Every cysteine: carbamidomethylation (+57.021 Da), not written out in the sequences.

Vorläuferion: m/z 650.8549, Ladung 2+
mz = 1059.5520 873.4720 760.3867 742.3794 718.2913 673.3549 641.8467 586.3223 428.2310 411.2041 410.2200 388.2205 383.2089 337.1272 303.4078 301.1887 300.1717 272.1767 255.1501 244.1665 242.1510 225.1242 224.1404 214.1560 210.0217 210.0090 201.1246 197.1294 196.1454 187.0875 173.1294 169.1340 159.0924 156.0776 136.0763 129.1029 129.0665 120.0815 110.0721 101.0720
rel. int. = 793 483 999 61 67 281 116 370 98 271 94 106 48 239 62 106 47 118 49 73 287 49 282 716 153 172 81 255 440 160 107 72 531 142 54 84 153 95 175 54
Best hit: QIWLSSPTSGPK (almost certain)
Modifications: none
Formula: C59H93N15O18
Theoretical neutral mass: 1299.6823 Da
Mass error: +9.9 ppm
Intensity explained: 73%
Bond coverage: 8 of 11
Protein: Frataxin homolog, mitochondrial (fh, Q9W385)
Location: 131-142
Species: Drosophila melanogaster
Residues the ladder does not order: Q1-I2, P7-T8, P11-K12
Identified fragments:
m/z 244.17: y2
m/z 301.19: y3
m/z 388.22: y4
m/z 586.32: y6
m/z 673.35: y7
m/z 760.39: y8
m/z 873.47: y9
m/z 1059.55: y10
m/z 242.15: b2
m/z 428.23: b3
m/z 129.10: y1-H2O
m/z 742.38: y8-H2O
m/z 224.14: b2-H2O
m/z 225.12: b2-NH3
m/z 410.22: b3-H2O
m/z 411.20: b3-NH3
m/z 101.07: a1
m/z 214.16: a2
m/z 641.85: precursor-H2O++
m/z 173.13: internal LS-CO
m/z 201.12: internal LS
m/z 272.18: internal IW-CO
m/z 300.17: internal IW
m/z 159.09: imm(W)

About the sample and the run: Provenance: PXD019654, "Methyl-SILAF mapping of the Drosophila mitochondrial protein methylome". The analysed material came from Drosophila melanogaster. Peptides were generated by digestion with trypsin. The fragments were produced by HCD.